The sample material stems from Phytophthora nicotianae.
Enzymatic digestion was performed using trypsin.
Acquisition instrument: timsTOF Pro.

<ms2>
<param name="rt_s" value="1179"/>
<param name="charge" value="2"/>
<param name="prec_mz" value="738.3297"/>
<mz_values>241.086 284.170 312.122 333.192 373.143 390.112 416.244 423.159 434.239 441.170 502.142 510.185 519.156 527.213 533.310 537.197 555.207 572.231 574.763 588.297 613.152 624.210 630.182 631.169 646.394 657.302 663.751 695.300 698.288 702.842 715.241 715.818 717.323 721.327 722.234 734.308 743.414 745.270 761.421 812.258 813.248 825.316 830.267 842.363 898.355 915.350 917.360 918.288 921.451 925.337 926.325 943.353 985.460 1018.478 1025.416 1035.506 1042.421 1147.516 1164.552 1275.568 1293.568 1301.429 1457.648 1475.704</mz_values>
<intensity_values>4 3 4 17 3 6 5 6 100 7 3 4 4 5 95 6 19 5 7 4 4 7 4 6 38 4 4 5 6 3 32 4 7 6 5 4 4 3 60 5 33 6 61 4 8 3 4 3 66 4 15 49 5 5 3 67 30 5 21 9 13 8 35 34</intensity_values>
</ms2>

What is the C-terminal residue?
Arginine (R)

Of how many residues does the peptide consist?
13 residues.

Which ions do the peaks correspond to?
333.192  y3+ +GTR
434.239  y4+ +T
533.310  y5+ +V
646.394  y6+ +I
761.421  y7+ +D
921.451  y8+ +C[Carbamidomethyl]
1035.506  y9+ +N
1164.552  y10+ +E
1293.568  y11+ +E
312.122  b3+ +[Gln->pyro-Glu]-QAE
441.170  b4+ +E
555.207  b5+ +N
715.241  b6+ +C[Carbamidomethyl]
830.267  b7+ +D
943.353  b8+ +I
1042.421  b9+ +V
743.414  y7-H2O+
1018.478  y9-NH3+
1147.516  y10-NH3+
1275.568  y11-H2O+
423.159  b4-H2O+
537.197  b5-H2O+
812.258  b7-H2O+
813.248  b7-NH3+
925.337  b8-H2O+
926.325  b8-NH3+
527.213  a5+
390.112  internal-NC[Carbamidomethyl]D
519.156  internal-ENC[Carbamidomethyl]D

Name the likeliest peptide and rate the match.
[Gln->pyro-Glu]-QAEENC[Carbamidomethyl]DIVTGTR (almost certain, 99%)

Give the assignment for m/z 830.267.
The ion observed at m/z 830.267 is b7+. It represents the first 7 residues (QAEENCD), charge 1+.

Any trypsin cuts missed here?
No, none.

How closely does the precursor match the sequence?
Computed m/z 738.3252, giving +6.1 ppm error.

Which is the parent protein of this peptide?
Dolichol-phosphate mannosyltransferase subunit 1 (AM587_10015117, A0A0W8CL21), residues 115 to 127 (not unique: other genes encoding it, 2).